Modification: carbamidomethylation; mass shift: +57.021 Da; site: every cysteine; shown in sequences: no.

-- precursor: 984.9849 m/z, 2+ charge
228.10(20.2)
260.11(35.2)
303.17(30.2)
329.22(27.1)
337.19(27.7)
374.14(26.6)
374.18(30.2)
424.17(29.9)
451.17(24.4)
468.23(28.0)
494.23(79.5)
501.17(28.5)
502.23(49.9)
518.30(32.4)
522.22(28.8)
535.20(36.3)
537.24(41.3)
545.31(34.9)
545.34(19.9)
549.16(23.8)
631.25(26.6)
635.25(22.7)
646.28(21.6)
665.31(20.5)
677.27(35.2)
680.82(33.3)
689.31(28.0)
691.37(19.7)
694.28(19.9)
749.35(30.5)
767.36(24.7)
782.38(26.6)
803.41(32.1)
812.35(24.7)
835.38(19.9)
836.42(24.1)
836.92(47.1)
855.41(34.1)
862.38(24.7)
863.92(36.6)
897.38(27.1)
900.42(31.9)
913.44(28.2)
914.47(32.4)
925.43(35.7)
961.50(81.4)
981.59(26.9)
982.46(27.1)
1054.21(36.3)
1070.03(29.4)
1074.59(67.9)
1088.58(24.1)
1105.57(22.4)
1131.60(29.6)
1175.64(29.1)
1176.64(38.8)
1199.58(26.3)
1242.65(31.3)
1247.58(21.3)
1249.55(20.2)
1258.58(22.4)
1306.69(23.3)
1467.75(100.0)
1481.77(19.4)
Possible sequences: {"LEMQYETLQEELMALK": 0.45, "another sequence or form": 0.55}
Peak annotations:
* 1467.75 = y12
* 961.50 = y8
* 1074.59 = y9
* 502.23 = b4
* 1176.64 = y10 isotope
* 863.92 = y14++
* 855.41 = y14-NH3++
* 1175.64 = y10
* 522.22 = internal QYET
* 1247.58 = b10-H2O

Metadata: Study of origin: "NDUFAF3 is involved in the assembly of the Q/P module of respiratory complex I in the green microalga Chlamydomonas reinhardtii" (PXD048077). This one is from Chlamydomonas reinhardtii. The enzyme used for digestion was trypsin. Mass spectrometer: Q Exactive.